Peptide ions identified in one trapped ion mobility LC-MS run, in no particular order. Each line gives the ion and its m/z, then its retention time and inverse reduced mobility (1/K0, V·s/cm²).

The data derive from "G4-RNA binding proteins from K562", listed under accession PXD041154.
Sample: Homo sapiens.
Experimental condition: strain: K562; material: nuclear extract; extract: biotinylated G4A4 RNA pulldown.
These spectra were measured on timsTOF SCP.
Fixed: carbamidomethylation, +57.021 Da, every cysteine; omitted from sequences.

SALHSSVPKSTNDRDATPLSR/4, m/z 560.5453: 12.1 min, 1/K0 0.843
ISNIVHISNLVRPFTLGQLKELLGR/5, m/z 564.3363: 41.8 min, 1/K0 0.875
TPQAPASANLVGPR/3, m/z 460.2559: 17.9 min, 1/K0 0.795
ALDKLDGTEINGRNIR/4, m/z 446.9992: 17.7 min, 1/K0 0.797
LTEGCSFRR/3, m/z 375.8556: 11.6 min, 1/K0 0.693
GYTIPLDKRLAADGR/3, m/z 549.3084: 20.2 min, 1/K0 0.824
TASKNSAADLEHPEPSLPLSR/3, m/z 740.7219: 19.8 min, 1/K0 0.897
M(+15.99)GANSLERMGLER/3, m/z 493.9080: 20.0 min, 1/K0 0.791
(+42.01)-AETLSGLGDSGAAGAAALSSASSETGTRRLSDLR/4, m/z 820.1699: 32.7 min, 1/K0 1.031
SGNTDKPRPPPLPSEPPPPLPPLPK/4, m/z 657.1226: 25.9 min, 1/K0 0.863
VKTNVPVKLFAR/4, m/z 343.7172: 19.0 min, 1/K0 0.719
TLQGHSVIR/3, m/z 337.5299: 10.6 min, 1/K0 0.660
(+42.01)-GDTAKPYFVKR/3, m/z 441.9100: 16.3 min, 1/K0 0.760
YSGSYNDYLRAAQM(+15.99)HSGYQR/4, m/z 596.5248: 22.3 min, 1/K0 0.825
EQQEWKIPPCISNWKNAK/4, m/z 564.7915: 27.7 min, 1/K0 0.838
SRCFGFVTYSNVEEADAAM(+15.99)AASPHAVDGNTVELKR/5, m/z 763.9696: 26.5 min, 1/K0 0.987
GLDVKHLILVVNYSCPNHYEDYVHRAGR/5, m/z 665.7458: 30.6 min, 1/K0 0.870
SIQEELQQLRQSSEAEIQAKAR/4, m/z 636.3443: 32.3 min, 1/K0 0.847
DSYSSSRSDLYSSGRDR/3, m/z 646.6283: 13.1 min, 1/K0 0.883
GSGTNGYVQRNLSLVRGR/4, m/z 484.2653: 18.9 min, 1/K0 0.761
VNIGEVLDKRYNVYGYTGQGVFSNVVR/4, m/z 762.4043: 34.8 min, 1/K0 0.846
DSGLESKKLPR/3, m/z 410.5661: 11.5 min, 1/K0 0.737
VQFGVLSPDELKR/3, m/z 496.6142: 26.8 min, 1/K0 0.780
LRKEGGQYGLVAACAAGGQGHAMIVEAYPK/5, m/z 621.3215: 23.4 min, 1/K0 0.913